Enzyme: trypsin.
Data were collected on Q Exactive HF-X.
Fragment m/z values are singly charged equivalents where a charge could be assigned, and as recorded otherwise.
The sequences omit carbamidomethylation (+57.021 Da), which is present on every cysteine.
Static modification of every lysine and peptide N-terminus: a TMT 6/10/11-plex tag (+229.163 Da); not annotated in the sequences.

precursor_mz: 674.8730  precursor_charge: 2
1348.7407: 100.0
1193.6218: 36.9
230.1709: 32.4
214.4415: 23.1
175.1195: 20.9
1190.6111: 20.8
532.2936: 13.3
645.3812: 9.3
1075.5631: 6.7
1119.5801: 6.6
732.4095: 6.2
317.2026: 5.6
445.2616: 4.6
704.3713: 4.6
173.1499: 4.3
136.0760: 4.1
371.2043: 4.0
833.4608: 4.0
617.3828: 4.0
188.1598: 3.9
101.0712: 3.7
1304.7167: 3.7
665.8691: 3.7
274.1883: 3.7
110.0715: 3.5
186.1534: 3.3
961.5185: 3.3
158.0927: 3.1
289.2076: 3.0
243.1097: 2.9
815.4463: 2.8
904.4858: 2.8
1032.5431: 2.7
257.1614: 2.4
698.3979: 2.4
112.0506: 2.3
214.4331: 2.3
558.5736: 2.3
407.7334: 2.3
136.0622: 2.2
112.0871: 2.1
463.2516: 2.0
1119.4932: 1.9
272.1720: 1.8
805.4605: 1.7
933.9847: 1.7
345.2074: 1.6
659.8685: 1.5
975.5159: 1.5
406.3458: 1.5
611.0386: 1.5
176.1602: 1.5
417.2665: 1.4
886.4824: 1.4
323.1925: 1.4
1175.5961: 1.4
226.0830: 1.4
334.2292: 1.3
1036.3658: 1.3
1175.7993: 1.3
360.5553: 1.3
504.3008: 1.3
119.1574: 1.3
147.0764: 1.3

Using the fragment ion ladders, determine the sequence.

Neutral mass 1347.731 Da (precursor m/z 674.8730, 2+).

Series: y; read from: C-terminus; start: water plus a proton (19.018):
y1 175.1195: +156.1017 = R
y2 274.1883: +99.0688 = V
y? 704.3713: +430.1830 = a gap (residues unknown)
y? 904.4858: +200.1145 = a gap, perhaps L/I + S, or T + V
y? 1032.5431: +128.0573 = Q
Last y ion to MH+: 316.20 = S with the terminal +229.16

The b-ion series, read from the N-terminus, with a start of 1.007 (one proton):
b1 317.2026: +316.1953 = S with the terminal +229.16
b2 445.2616: +128.0590 = Q
b3 532.2936: +87.0320 = S
b4 645.3812: +113.0876 = L/I
b5 732.4095: +87.0283 = S
b6 833.4608: +101.0513 = T
b7 961.5185: +128.0577 = Q
b8 1075.5631: +114.0446 = N
Mass difference, last b ion to MH+ minus H2O: 255.17 = a gap, perhaps R + V

Record: peptide SQSISTQNVR, matched; mass 1347.731 Da, calculated. Caveat: nothing in these steps tells L from I.

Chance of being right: 99%
Matched peaks: 101.0712 imm. Q, 112.0871 imm. R-17, 158.0927 y1-17, 175.1195 y1, 230.1709 whole tag, 257.1614 y2-17, 274.1883 y2, 289.2076 a1, 317.2026 b1, 371.2043 y3-17, 417.2665 a2, 445.2616 b2, 504.3008 a3, 532.2936 b3, 617.3828 a4, 645.3812 b4, 665.8691 prec-18^2, 704.3713 y6, 732.4095 b5, 805.4605 a6, 815.4463 b6-18, 833.4608 b6, 886.4824 y8-18, 904.4858 y8, 961.5185 b7, 1032.5431 y9, 1075.5631 b8, 1348.7407 prec